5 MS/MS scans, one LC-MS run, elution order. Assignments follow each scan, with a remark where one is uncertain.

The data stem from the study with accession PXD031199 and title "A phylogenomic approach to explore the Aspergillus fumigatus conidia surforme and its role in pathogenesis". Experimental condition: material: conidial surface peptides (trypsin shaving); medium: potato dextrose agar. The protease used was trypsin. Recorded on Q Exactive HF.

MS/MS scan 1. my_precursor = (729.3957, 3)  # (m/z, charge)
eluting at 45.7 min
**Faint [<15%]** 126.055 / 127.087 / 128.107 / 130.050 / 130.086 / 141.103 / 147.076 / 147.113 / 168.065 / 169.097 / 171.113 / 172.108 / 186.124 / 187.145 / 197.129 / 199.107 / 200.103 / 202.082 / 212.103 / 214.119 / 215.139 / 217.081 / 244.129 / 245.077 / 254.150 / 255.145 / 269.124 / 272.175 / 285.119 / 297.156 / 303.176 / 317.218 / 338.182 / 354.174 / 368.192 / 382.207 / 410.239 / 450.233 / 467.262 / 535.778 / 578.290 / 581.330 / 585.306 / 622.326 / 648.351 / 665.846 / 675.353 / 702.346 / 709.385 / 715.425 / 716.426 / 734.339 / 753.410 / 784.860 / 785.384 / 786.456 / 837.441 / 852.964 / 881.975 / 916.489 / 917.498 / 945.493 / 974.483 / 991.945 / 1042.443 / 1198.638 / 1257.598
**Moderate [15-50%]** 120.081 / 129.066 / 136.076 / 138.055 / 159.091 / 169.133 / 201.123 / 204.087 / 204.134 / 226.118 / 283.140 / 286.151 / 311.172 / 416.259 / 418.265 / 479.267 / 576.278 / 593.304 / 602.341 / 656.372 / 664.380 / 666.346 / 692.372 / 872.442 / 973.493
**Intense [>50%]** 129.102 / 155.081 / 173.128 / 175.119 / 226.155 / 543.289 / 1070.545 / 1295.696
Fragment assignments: 129.066 -> b_2, 172.108 -> a_3, 175.119 -> y_1, 200.103 -> b_3, 226.118 -> internal-GAP, 254.150 -> internal-GPV, 283.140 -> internal-GAPG, 297.156 -> b_4, 311.172 -> internal-PVN, 354.174 -> b_5, 368.192 -> internal-GPVN, 410.239 -> internal-PVNV, 535.778 -> y_10++, 543.289 -> y_5, 648.351 -> y_12++, 656.372 -> y_6, 692.372 -> b_16-H2O++, 852.964 -> y_16++, 872.442 -> y_8, 973.493 -> y_9, 1070.545 -> y_10, 1198.638 -> y_11, 1295.696 -> y_12
Interpretation: AGAPGAGPVNVPKPTSELPVGDR
Match confidence: fairly confident
Precursor error: +7.4 ppm
Residues the ladder does not order: A1-G2, A6-G7, P8-V11, S16-E17, P19-D22

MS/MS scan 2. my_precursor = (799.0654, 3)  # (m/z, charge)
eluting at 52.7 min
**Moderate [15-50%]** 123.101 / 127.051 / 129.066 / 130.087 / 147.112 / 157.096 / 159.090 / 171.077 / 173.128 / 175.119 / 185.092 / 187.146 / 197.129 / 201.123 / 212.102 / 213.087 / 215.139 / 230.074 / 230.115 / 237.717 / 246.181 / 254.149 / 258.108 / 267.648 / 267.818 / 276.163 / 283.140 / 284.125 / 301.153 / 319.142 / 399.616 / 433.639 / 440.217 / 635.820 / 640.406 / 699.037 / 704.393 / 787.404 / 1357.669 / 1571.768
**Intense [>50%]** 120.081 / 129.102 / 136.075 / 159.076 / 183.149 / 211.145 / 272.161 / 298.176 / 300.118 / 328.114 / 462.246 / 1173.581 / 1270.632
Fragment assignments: 159.076 -> b_2, 159.090 -> imm W, 175.119 -> y_1, 254.149 -> b_3-H2O, 258.108 -> internal-ADA, 272.161 -> b_3, 276.163 -> y_2, 284.125 -> internal-DAP, 298.176 -> internal-PLS, 300.118 -> internal-SPD, 440.217 -> b_5-H2O, 462.246 -> y_3, 635.820 -> y_10++, 1173.581 -> y_9, 1270.632 -> y_10, 1357.669 -> y_11
Interpretation: TGLADAPLSPDSPPEEKIDWTR
Match confidence: fairly confident
Precursor error: +1.7 ppm
Residues the ladder does not order: T1-G2, A4-D11, P14-D19

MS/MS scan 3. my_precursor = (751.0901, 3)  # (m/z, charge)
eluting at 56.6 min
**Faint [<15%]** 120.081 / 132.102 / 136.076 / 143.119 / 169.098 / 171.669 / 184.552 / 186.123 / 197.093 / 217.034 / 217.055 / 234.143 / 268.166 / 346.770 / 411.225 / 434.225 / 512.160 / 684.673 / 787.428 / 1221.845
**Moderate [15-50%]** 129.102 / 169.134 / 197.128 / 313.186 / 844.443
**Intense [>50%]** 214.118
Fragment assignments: 129.102 -> y_1-H2O, 169.098 -> internal-PA, 169.134 -> internal-PV-CO, 186.123 -> a_2, 197.093 -> b_2-NH3, 197.128 -> internal-PV, 214.118 -> b_2, 234.143 -> y_2, 313.186 -> b_3, 411.225 -> internal-PAEL, 434.225 -> y_4, 844.443 -> y_8
Interpretation: VNVIPVIGKADSLTPAELAESK
Match confidence: tentative

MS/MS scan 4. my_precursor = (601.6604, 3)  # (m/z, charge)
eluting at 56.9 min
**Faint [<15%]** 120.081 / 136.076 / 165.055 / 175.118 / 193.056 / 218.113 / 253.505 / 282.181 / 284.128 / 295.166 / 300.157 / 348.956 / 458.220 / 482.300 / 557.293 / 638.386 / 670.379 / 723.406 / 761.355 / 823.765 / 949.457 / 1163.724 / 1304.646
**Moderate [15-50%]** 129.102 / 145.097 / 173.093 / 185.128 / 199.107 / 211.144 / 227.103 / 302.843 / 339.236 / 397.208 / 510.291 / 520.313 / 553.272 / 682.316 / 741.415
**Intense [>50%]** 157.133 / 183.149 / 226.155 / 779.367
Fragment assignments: 136.076 -> imm Y, 157.133 -> a_2, 175.118 -> y_1, 185.128 -> b_2, 199.107 -> internal-PE-CO, 227.103 -> internal-PE, 397.208 -> internal-AVPE, 553.272 -> y_5, 557.293 -> b_6, 670.379 -> b_7, 682.316 -> y_6, 723.406 -> b_8-H2O, 741.415 -> b_8, 761.355 -> y_7-H2O, 779.367 -> y_7
Interpretation: ALVDTGLAIAVPEGTYGR
Match confidence: leaning
Also possible: ALVDTGIAIAVPEGTYGR - doubtful

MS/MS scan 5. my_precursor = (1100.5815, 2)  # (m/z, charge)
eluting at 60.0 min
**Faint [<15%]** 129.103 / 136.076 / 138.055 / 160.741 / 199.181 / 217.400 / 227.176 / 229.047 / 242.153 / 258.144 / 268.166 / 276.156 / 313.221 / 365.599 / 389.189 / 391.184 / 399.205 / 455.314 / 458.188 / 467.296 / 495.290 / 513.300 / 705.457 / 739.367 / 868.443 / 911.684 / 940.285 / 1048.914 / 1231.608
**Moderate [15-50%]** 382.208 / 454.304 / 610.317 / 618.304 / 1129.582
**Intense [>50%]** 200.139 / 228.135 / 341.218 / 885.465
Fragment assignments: 129.103 -> y_1-H2O, 199.181 -> internal-IL-CO, 200.139 -> a_2, 227.176 -> internal-IL, 228.135 -> b_2, 258.144 -> y_2-H2O, 268.166 -> internal-PGL, 276.156 -> y_2, 313.221 -> a_3, 341.218 -> b_3, 382.208 -> internal-PGLN, 391.184 -> y_3, 399.205 -> internal-PFPG, 454.304 -> b_4, 495.290 -> internal-PGLNI, 610.317 -> internal-PGLNID, 618.304 -> y_5, 868.443 -> y_8-NH3, 885.465 -> y_8, 1129.582 -> y_10
Interpretation: NILIATGSEATPFPGLNIDEK
Match confidence: fairly confident
Precursor error: +2.8 ppm
Residues the ladder does not order: N1-I2, A5-T11, P12-F13, P14-L16, N17-I18, E20-K21